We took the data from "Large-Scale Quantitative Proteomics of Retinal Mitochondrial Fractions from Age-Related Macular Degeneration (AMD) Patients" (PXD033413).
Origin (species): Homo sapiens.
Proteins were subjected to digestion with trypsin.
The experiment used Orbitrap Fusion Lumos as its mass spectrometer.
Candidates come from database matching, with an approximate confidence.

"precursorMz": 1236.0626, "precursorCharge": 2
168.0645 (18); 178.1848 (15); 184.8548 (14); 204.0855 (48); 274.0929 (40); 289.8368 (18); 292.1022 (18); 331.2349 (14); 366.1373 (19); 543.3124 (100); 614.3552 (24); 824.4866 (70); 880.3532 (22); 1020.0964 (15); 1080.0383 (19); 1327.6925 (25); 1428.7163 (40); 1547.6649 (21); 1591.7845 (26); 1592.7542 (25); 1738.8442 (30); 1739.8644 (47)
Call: AGSEEC[Carbamidomethyl]VFYTDETASPLAPDLAK
Probability correct: 0.90
Modifications: carbamidomethylation on C6 | Formula: C107H163N25O40S | Theoretical neutral mass: 2470.1210 Da | Error: -4.2 ppm | Intensity explained: 52% | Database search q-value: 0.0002 | Source protein: Protein MTSS 2 (MTSS2, Q765P7) | Location: 610-632 | Measured neutral mass: 2470.111 Da | Order not shown by the fragments: A1-V7, D11-S15, P16-L17, P19-D20, L21-K23
Ions assigned: 543.3124 is y5, 824.4866 is y8, 1428.7163 is y14, 1738.8442 is y16, 1591.7845 is y15, 1327.6925 is y13, 614.3552 is y6, 880.3532 is b8, 331.2349 is y3